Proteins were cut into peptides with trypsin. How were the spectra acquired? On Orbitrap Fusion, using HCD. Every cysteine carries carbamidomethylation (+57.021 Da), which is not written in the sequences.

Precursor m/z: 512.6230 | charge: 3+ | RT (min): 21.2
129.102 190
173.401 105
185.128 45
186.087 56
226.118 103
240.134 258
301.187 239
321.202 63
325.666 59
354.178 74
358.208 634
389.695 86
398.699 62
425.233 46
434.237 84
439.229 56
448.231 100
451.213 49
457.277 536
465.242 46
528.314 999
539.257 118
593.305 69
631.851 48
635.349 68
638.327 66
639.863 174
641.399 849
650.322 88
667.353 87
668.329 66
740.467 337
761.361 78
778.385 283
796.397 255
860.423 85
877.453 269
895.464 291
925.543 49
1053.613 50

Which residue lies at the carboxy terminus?
K, lysine.

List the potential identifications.
* EKPQQGQVLAVGPGK (99%)

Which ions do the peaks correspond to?
301.187 [y3] | 358.208 [y4] | 457.277 [y5] | 528.314 [y6] | 641.399 [y7] | 321.202 [y7++] | 740.467 [y8] | 925.543 [y10] | 1053.613 [y11] | 639.863 [y13++] | 668.329 [b6] | 796.397 [b7] | 398.699 [b7++] | 895.464 [b8] | 448.231 [b8++] | 129.102 [y1-H2O] | 240.134 [b2-H2O] | 465.242 [b4-H2O] | 593.305 [b5-H2O] | 650.322 [b6-H2O] | 325.666 [b6-H2O++] | 778.385 [b7-H2O] | 389.695 [b7-H2O++] | 877.453 [b8-H2O] | 439.229 [b8-H2O++] | 185.128 [internal LA] | 186.087 [internal QG] | 226.118 [internal PQ] | 354.178 [internal PQQ] | 539.257 [internal PQQGQ] | 638.327 [internal PQQGQV]